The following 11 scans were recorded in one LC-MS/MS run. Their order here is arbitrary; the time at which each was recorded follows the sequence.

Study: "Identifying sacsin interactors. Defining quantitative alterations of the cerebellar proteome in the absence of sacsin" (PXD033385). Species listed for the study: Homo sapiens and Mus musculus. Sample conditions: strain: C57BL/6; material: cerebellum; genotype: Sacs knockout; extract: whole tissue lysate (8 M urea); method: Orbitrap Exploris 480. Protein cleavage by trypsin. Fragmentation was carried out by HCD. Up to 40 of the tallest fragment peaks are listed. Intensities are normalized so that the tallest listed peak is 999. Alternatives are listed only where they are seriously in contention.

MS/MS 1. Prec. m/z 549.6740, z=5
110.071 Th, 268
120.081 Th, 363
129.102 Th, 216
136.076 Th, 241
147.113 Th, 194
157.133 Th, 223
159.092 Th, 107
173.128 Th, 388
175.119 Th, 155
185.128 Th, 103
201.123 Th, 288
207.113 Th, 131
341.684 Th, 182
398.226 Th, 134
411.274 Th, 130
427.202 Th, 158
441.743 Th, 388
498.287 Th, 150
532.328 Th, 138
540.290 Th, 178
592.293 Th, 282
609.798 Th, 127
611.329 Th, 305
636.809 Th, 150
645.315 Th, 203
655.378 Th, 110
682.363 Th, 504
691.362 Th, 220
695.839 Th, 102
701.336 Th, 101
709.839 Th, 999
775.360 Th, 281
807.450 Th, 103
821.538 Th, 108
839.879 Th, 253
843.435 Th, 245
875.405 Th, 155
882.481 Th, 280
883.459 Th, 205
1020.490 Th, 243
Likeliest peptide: YRLSFTDHPTAEMEAISLAALHDR (prob. 99%)
Marked peaks:
ion	m/z
b12++	709.839
y6	682.363
int. LS-CO	173.128
y8++	441.743
imm F	120.081
y5	611.329
int. LS	201.123
b13++	775.360
y8	882.481
imm H	110.071
b14++	839.879
b8	1020.490
imm Y	136.076
int. AI-CO	157.133
b11++	645.315
y6++	341.684
y4	540.290
y3	427.202
b15++	875.405
y1	175.119
y9++	498.287
b11-NH3++	636.809
y7++	398.226
b10++	609.798
int. AI	185.128
tR = 64.2 min

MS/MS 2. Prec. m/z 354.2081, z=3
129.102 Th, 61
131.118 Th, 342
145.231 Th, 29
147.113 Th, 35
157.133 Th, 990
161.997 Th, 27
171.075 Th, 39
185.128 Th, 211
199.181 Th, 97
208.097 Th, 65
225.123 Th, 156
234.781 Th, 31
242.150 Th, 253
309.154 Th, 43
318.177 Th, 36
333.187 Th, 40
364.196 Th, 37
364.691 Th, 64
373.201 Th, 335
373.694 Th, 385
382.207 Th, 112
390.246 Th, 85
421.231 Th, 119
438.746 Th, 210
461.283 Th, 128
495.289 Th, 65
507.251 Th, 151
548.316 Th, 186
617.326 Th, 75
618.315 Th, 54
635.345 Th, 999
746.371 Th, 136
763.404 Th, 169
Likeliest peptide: ALLQSSASRK (prob. 99%)
Marked peaks:
ion	m/z
y6	635.345
a2	157.133
y7-NH3++	373.694
y7-H2O++	373.201
int. LQ	242.150
b2	185.128
y8++	438.746
y5	548.316
y7	763.404
y7-NH3	746.371
y4	461.283
y7++	382.207
y3	390.246
y9++	495.289
y1-H2O	129.102
y6-NH3	618.315
y6++	318.177
y1	147.113
tR = 15.3 min

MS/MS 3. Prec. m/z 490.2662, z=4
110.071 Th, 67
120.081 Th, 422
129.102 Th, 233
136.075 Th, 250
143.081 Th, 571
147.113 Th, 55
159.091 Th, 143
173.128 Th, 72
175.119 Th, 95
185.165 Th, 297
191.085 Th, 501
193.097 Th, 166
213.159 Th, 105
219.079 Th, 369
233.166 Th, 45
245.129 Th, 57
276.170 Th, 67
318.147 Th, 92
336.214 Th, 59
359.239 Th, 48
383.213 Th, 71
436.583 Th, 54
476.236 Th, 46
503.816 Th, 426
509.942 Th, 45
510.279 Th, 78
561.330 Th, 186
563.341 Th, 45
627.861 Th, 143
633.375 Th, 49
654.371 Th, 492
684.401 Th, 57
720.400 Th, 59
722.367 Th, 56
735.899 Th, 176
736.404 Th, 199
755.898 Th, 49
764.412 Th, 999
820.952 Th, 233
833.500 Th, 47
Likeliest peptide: SMVLGYWDIRGLAHAIR (prob. 99%)
Marked peaks:
ion	m/z
y13++	764.412
a2	191.085
y11++	654.371
y9++	503.816
b2	219.079
int. VL-CO	185.165
imm Y	136.075
y14++	820.952
y12++ iso1	736.404
y10++	561.330
y12++	735.899
imm W	159.091
int. VL	213.159
y1	175.119
b3	318.147
y13+++ iso1	510.279
imm H	110.071
y9+++	336.214
y11+++	436.583
y13-NH3++	755.898
y3	359.239
y13+++	509.942
tR = 69.3 min

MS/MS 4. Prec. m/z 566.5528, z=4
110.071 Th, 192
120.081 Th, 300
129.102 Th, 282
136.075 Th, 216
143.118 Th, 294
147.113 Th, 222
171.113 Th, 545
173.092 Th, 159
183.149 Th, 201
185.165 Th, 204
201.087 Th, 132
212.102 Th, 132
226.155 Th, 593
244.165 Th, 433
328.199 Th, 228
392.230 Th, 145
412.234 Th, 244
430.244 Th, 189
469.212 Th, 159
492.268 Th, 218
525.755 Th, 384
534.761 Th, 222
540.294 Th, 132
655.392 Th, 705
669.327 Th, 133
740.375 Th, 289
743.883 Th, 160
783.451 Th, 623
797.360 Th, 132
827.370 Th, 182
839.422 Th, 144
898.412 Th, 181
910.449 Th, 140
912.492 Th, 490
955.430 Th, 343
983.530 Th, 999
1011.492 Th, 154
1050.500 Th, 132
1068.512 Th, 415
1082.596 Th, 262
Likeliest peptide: LGTAMSHEIQLVAEGAPKWPK (prob. 99%)
Marked peaks:
ion	m/z
y9	983.530
y5	655.392
y7	783.451
y2-H2O	226.155
b2	171.113
y8	912.492
y2	244.165
b10	1068.512
b10-H2O++	525.755
a2	143.118
y1-H2O	129.102
y10	1082.596
y3-H2O	412.234
y5++	328.199
y1	147.113
b10++	534.761
y9++	492.268
imm H	110.071
y3	430.244
b8	827.370
int. TA	173.092
y7++	392.230
int. AE	201.087
b10-H2O	1050.500
tR = 59.9 min

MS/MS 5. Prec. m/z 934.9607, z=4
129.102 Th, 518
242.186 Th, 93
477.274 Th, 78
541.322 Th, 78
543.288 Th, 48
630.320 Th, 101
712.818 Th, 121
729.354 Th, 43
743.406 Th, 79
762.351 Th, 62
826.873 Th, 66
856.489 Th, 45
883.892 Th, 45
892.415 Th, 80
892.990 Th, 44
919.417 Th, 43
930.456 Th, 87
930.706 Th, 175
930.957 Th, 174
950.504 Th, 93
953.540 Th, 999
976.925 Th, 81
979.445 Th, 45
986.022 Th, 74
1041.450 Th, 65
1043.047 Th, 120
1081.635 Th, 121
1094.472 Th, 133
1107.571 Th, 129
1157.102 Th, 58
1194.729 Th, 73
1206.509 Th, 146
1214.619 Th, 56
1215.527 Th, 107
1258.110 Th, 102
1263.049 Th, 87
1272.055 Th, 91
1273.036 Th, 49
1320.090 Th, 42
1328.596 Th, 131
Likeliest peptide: ERISENYSDKSDVENADESSSSILKPLISPAAER (prob. 99%)
Marked peaks:
ion	m/z
y9	953.540
prec-NH3++++	930.706
prec-NH3++++ iso1	930.957
b22-H2O++	1206.509
b9	1094.472
b24++	1328.596
y21++	1107.571
y10	1081.635
b12++	712.818
y20++	1043.047
y6	630.320
int. LK	242.186
y18++	950.504
b23++	1272.055
b23-H2O++	1263.049
prec-H2O++++	930.456
b17++	976.925
b7	892.415
y7	743.406
y9++	477.274
y10++	541.322
y19++	986.022
y11	1194.729
b14++	826.873
b18++	1041.450
b13++	762.351
y22++	1157.102
y23++	1214.619
y5	543.288
y8	856.489
b15++	883.892
b8	979.445
y17++	892.990
b16++	919.417
b6	729.354
b24-NH3++	1320.090
tR = 50.3 min

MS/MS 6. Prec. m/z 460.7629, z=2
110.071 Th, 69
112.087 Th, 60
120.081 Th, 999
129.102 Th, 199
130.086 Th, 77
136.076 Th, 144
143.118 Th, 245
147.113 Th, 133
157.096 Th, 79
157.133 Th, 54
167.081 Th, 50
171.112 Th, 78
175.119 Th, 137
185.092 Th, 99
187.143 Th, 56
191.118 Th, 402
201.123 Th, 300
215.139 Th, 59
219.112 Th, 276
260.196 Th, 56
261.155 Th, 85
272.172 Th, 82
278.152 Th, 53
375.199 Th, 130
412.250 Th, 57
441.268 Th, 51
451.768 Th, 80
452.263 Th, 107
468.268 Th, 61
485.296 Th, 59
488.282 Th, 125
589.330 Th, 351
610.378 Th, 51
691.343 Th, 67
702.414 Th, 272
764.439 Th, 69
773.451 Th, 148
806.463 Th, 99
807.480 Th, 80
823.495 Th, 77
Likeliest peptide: FAITLNNK (prob. 99%)
Marked peaks:
ion	m/z
imm F	120.081
a2	191.118
y5	589.330
b2	219.112
y6	702.414
y1-H2O	129.102
y7	773.451
y1	147.113
y3	375.199
y4	488.282
y2	261.155
y1-NH3	130.086
int. IT	215.139
int. IT-CO	187.143
tR = 38.4 min

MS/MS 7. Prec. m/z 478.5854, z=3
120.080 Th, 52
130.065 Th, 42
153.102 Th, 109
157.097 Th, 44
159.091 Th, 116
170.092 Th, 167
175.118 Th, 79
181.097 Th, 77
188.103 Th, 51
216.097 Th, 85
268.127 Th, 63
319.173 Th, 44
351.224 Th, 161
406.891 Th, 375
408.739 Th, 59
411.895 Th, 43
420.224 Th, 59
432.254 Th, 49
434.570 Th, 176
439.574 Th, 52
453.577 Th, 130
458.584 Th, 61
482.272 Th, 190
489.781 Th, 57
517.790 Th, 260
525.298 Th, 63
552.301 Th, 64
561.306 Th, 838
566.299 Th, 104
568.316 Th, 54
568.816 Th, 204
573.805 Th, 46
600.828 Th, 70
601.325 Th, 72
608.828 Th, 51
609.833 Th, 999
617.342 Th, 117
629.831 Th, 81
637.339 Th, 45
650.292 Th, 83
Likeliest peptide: GGTPSAFDRILGSR (prob. 99%)
Marked peaks:
ion	m/z
y11++	609.833
y10++	561.306
y11+++	406.891
y9++	517.790
y8++	482.272
y6++	351.224
b3	216.097
y1	175.118
y11-NH3++	601.325
y11-H2O++	600.828
y10-H2O++	552.301
y7++	408.739
imm F	120.080
a3	188.103
y4	432.254
y3	319.173
tR = 46.8 min

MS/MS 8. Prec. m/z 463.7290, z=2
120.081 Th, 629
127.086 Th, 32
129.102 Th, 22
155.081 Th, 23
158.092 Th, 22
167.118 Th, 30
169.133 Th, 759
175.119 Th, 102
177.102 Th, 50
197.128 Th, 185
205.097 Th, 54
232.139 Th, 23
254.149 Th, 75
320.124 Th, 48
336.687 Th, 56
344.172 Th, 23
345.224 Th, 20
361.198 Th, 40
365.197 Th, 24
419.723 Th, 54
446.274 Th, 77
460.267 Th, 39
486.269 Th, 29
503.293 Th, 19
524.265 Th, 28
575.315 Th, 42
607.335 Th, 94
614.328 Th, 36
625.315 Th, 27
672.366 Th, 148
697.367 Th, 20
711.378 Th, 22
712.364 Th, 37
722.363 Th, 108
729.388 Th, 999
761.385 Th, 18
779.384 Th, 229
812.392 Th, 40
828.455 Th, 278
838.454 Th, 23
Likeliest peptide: FGDFVWR (prob. 99%)
Marked peaks:
ion	m/z
imm F	120.081
y6	779.384
y5	722.363
y1	175.119
y4	607.335
b2	205.097
a2	177.102
b3	320.124
y2	361.198
y3	460.267
y2-NH3	344.172
y1-NH3	158.092
Probable second peptide in the scan: RISEQFTAMFR, charge 3, m/z 462.57; its peaks: b4 486.269, y4 524.265, b5 614.328, y5 625.315
tR = 56.3 min

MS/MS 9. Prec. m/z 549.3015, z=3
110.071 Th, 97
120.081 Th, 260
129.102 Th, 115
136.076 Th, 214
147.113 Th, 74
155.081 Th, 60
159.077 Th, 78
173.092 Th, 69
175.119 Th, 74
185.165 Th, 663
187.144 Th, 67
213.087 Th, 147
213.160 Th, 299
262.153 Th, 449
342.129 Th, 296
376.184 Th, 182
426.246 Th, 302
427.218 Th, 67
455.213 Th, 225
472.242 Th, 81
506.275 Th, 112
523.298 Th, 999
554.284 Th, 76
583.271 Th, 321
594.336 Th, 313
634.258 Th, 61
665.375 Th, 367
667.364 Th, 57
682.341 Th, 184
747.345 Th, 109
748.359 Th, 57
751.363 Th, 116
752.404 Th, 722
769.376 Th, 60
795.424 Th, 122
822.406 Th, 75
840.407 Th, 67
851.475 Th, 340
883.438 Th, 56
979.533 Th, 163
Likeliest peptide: VLPDELQVSAAPPGPR (prob. 99%)
Marked peaks:
ion	m/z
y5	523.298
y8	752.404
a2	185.165
y5++	262.153
y7	665.375
y9	851.475
int. PDELQ	583.271
y6	594.336
y4	426.246
b2	213.160
int. PDE	342.129
int. LPDE	455.213
int. PDELQV	682.341
y10	979.533
int. PD	213.087
b7	795.424
y5-NH3	506.275
int. SA	159.077
b5	554.284
y1	175.119
int. PG	155.081
b6	667.364
tR = 46.9 min

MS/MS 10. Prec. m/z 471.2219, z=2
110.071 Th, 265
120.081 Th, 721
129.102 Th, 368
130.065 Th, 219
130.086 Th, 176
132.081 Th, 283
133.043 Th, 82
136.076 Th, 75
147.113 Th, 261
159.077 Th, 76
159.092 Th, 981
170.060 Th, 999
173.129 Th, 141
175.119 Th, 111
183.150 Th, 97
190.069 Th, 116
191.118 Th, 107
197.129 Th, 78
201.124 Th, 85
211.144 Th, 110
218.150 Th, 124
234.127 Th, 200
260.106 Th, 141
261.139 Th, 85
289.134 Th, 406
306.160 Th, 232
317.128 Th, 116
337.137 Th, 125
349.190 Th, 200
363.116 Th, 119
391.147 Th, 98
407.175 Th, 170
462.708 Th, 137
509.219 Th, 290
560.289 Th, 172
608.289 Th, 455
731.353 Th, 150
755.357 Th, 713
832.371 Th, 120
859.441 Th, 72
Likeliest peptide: WFVC[+57.0215]MAK (prob. 99%)
Marked peaks:
ion	m/z
imm W	159.092
imm F	120.081
y6	755.357
y5	608.289
y1-H2O	129.102
y4	509.219
y1	147.113
a2	306.160
y3	349.190
y1-NH3	130.086
int. FVC[+57.0215]	407.175
int. VC[+57.0215]	260.106
prec-NH3++	462.708
y2	218.150
int. C[+57.0215]MA	363.116
int. VC[+57.0215]M	391.147
y2-NH3	201.124
imm C(cam)	133.043
tR = 47.8 min

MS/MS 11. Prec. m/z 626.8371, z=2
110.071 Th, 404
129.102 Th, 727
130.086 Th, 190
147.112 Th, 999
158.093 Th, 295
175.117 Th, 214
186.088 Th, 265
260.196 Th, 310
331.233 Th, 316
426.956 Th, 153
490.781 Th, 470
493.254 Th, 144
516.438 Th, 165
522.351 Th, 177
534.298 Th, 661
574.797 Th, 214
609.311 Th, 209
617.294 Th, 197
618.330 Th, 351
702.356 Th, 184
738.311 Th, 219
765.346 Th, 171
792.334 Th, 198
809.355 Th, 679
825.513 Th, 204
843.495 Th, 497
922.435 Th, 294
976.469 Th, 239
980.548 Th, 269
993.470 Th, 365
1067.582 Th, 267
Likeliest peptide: NASHEQAAIALK (prob. 99%)
Marked peaks:
ion	m/z
y1	147.112
y1-H2O	129.102
b8	809.355
y10++	534.298
y8	843.495
y9++	490.781
imm H	110.071
b10	993.470
prec-NH3++	618.330
y3	331.233
y2	260.196
a2	158.093
b9	922.435
y9	980.548
y10	1067.582
b2	186.088
b7	738.311
b8-NH3	792.334
y1-NH3	130.086
tR = 20.7 min